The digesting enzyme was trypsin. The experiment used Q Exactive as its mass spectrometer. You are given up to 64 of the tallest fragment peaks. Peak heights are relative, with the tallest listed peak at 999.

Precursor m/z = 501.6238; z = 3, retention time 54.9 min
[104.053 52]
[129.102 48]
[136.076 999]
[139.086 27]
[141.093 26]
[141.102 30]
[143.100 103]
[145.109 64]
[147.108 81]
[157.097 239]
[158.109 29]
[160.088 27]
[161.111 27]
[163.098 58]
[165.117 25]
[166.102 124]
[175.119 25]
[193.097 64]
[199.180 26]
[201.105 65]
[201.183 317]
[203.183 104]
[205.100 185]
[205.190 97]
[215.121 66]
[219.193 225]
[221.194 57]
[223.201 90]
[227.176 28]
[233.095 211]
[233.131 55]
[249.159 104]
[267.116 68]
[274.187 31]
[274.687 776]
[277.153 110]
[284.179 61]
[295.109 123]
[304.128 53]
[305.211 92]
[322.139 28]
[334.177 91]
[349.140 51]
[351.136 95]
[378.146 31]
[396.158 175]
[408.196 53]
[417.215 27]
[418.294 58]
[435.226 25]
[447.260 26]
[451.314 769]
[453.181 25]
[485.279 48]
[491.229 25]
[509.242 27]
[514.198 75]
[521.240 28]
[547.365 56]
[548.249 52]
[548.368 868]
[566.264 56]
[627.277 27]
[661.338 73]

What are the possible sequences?
TMYLLGYIPK(itraq8) [98%]

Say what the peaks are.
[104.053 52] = Imm-M
[129.102 48] = ?
[136.076 999] = Imm-Y
[139.086 27] = ?
[141.093 26] = ?
[141.102 30] = ?
[143.100 103] = ?
[145.109 64] = ?
[147.108 81] = ?
[157.097 239] = ?
[158.109 29] = ?
[160.088 27] = ?
[161.111 27] = ?
[163.098 58] = ?
[165.117 25] = ?
[166.102 124] = ?
[175.119 25] = ?
[193.097 64] = ?
[199.180 26] = internal LL-CO
[201.105 65] = ?
[201.183 317] = ?
[203.183 104] = ?
[205.100 185] = a2
[205.190 97] = ?
[215.121 66] = ?
[219.193 225] = ?
[221.194 57] = ?
[223.201 90] = ?
[227.176 28] = internal LL
[233.095 211] = b2
[233.131 55] = ?
[249.159 104] = internal YL-CO
[267.116 68] = internal MY-CO
[274.187 31] = ?
[274.687 776] = y2 2+
[277.153 110] = internal YL
[284.179 61] = ?
[295.109 123] = internal MY
[304.128 53] = ?
[305.211 92] = whole tag
[322.139 28] = ?
[334.177 91] = internal LGY
[349.140 51] = ?
[351.136 95] = ?
[378.146 31] = b3-H2O
[396.158 175] = b3
[408.196 53] = internal MYL
[417.215 27] = ?
[418.294 58] = ?
[435.226 25] = ?
[447.260 26] = internal YLLG
[451.314 769] = y1
[453.181 25] = ?
[485.279 48] = ?
[491.229 25] = b4-H2O
[509.242 27] = b4
[514.198 75] = ?
[521.240 28] = ?
[547.365 56] = ?
[548.249 52] = ?
[548.368 868] = y2
[566.264 56] = ?
[627.277 27] = ?
[661.338 73] = b6-H2O